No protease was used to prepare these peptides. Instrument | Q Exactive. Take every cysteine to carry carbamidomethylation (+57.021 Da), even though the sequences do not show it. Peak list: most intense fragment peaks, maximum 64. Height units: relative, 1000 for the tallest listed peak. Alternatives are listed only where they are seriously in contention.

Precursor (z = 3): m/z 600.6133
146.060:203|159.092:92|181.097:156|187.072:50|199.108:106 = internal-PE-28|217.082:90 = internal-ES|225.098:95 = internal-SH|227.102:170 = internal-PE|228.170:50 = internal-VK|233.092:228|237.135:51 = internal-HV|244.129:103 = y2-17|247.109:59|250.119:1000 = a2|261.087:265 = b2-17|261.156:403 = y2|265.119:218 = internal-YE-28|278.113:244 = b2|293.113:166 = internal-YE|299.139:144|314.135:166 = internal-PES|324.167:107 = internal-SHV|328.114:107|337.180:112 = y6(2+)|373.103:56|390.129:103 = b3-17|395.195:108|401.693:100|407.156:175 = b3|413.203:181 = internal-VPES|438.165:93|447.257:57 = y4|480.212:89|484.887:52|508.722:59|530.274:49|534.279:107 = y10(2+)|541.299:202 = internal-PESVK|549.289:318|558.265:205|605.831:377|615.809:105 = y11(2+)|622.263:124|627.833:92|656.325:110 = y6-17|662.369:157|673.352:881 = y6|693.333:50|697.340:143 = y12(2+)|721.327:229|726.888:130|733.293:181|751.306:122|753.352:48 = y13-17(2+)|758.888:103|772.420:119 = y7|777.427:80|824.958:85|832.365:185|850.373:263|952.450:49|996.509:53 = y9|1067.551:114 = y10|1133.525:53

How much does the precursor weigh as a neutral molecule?
1798.818 Da; that is (m/z − 1.00728) times 3.

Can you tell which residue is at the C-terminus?
Asparagine [N].

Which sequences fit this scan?
NYEYYASHVPESVKN [confident]

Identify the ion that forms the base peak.
Peak m/z 250.119 -> a2: the first 2 residues (NY), charge 1+, minus CO.

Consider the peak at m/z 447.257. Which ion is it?
m/z 447.257 corresponds to y4, i.e. the last 4 residues (SVKN), charge 1+.